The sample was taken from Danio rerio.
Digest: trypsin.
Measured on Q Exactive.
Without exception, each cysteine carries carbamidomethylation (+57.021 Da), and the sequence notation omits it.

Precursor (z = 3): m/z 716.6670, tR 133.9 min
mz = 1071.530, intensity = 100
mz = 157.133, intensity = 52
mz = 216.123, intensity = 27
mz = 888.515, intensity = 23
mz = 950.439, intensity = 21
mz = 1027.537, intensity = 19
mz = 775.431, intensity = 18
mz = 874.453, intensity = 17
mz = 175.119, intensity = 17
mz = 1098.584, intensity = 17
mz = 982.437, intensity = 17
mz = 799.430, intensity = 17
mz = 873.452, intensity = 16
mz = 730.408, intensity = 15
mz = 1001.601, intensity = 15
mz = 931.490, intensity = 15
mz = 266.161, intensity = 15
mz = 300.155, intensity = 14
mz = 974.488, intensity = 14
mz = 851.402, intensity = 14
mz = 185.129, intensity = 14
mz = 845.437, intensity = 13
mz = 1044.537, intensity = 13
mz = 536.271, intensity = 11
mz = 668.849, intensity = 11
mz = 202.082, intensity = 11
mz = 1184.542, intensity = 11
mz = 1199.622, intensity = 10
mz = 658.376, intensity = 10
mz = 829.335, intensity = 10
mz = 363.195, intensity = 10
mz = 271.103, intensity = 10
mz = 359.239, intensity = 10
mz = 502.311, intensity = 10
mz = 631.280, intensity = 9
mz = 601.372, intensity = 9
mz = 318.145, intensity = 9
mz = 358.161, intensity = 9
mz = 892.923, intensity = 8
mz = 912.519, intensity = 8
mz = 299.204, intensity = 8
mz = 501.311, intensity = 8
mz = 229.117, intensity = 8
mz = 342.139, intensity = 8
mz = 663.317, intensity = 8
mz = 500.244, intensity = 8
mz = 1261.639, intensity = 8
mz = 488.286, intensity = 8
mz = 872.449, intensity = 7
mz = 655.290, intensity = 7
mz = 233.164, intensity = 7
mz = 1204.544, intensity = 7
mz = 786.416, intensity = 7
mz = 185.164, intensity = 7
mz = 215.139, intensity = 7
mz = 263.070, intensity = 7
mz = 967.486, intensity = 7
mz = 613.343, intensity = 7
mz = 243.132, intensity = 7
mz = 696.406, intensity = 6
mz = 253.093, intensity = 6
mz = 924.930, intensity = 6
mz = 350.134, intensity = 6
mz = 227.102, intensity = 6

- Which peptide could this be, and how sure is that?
  ALDM(ox)SYDHKPEDELELAR (0.99)

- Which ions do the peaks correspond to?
  1071.53 → y9
157.13 → a2
950.44 → y16-CH4SO++
175.12 → y1
982.44 → y16++
730.41 → y6
300.16 → b3
974.49 → y8
851.40 → y14++
185.13 → b2
845.44 → y7
536.27 → y9++
668.85 → y11++
1199.62 → y10
359.24 → y3
601.37 → y5
358.16 → internal DEL
892.92 → y15-CH4SO++
488.29 → y4
924.93 → y15++
Apparently also in the isolation window: ATYADLSVLHSEK (2+, m/z 717.37): y4 500.24, y7 799.43, y8 912.52, y9 1027.54, y10 1098.58, y11 1261.64